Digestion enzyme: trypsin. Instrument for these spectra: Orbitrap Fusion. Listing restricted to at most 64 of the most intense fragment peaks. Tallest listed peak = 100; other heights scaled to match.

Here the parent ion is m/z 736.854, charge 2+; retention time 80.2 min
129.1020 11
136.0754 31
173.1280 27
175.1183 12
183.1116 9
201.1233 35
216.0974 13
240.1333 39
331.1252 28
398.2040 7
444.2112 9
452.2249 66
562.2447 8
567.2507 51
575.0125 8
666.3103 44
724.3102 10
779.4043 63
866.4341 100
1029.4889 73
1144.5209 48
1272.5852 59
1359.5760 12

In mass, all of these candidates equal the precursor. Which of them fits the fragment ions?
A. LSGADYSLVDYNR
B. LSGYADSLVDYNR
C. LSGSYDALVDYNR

A.

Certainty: very high, 99%
Interpreted peaks:
Imm-Y	136.0754
a2	173.1280
y1	175.1183
b2-H2O	183.1116
b2	201.1233
internal SGA	216.0974
b3-H2O	240.1333
internal SGAD	331.1252
b5	444.2112
y3	452.2249
y4	567.2507
y5	666.3103
y6	779.4043
y7	866.4341
y8	1029.4889
y9	1144.5209
y11	1272.5852